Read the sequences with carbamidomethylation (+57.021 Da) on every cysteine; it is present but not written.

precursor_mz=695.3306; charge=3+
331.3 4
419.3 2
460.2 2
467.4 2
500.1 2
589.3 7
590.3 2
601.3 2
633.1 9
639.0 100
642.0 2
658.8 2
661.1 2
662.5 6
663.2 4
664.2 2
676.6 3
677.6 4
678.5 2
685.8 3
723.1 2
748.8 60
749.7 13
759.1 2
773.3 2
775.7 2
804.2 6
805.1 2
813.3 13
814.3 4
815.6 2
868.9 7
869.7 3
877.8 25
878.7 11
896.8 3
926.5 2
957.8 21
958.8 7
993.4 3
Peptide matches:
* VACEEPPFIEN[Deamidated]GAANLHSK, probability 0.60
* VACEEPPFIENGAAN[Deamidated]LHSK, probability 0.15
The peaks do not settle the modification site.
Observed mass: 2082.970 Da
Ion assignments, taking the likeliest candidate:
* 639.0 = y17+++
* 748.8 = y14++
* 877.8 = y16++
* 957.8 = y17++
* 813.3 = y15++
* 633.1 = y17-H2O+++ or y17-NH3+++
* 589.3 = b5
* 331.3 = b3
* 590.3 = b5 isotope
* 460.2 = b4

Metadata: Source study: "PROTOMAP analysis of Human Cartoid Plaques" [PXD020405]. Organism of origin: Homo sapiens. Experimental condition: material: carotid atherosclerotic plaque tissue; clinical group: carotid atherosclerosis; method: SDS-PAGE in-gel tryptic digest, label-free LC-MS/MS; fraction: gel band 6. The sample was digested using trypsin. Fragmented using CID. Low-resolution MS/MS; allow 0.5 m/z on fragment masses.